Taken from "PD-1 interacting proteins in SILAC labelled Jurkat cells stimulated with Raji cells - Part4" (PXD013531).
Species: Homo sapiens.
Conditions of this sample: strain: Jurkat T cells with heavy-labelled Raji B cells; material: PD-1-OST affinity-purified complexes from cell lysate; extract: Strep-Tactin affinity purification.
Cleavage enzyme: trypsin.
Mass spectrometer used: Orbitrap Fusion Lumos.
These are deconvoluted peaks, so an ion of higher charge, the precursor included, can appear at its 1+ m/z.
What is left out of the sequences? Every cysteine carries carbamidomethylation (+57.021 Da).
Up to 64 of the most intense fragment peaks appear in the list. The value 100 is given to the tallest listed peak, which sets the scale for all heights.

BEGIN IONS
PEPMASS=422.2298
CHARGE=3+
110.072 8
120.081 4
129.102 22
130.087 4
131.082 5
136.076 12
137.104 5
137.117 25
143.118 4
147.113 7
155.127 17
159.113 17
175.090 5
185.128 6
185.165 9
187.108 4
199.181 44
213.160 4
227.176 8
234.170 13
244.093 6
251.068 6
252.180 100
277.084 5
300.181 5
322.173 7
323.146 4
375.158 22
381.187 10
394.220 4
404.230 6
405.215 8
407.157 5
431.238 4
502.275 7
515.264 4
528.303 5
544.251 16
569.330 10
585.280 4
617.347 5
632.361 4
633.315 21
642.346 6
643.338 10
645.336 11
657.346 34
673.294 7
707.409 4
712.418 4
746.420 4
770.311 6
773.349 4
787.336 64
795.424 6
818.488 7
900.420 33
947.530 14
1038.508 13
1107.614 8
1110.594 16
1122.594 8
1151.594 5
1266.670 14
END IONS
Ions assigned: [(252.18, "y2+"), (199.18, "a2+"), (137.12, "y1-H2O+"), (155.13, "y1+"), (544.25, "internal YK[Label:13C(6)15N(2)]ED"), (1038.51, "y8+"), (234.17, "y2-H2O+"), (136.08, "Y immonium"), (381.19, "internal K[Label:13C(6)15N(2)]ED"), (227.18, "b2+"), (795.42, "y6+"), (1151.59, "y9+"), (407.16, "internal NEY"), (632.36, "y5+")]
Peptide matches:
#1 LINEYK[Label:13C(6)15N(2)]EDPK[Label:13C(6)15N(2)] (99%)
Modified residues: a heavy SILAC label on K6 and a heavy SILAC label on K10
Molecular formula: C44[13C]12H89N9[15N]4O19
Calculated monoisotopic mass: 1263.6682 Da
Intensity explained: 36%
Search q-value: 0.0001
Protein match: Proteasome adapter and scaffold protein ECM29 (ECPAS, Q5VYK3)
Taxon: Homo sapiens
Observed mass: 1263.668 Da